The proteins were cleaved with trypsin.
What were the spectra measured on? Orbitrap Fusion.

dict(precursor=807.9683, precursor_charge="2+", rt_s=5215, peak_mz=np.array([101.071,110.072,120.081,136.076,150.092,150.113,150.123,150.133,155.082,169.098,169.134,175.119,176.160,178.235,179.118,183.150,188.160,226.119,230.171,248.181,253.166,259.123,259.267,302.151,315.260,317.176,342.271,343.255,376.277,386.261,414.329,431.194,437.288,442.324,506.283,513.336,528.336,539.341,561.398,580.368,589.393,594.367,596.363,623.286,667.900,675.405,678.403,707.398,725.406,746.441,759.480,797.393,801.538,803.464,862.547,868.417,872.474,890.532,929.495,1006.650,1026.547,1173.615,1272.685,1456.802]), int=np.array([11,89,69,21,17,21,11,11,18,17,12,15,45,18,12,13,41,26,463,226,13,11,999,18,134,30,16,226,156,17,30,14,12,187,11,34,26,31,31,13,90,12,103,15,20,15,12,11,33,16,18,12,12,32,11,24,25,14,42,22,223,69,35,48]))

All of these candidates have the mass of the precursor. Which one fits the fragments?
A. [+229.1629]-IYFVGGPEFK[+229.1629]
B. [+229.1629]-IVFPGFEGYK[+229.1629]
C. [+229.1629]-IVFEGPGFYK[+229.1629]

Choose B, [+229.1629]-IVFPGFEGYK[+229.1629].

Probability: 0.99
Matched peaks: 376.28 y1, 539.34 y2, 596.36 y3, 725.41 y4, 872.47 y5, 929.50 y6, 1026.55 y7, 1173.62 y8, 1272.69 y9, 343.26 b1, 442.32 b2, 589.39 b3, 890.53 b6, 707.40 y4-H2O, 315.26 a1, 414.33 a2, 561.40 a3, 862.55 a6, 302.15 internal FPG, 431.19 internal PGFE, 120.08 F immonium, 136.08 Y immonium, 230.17 intact tag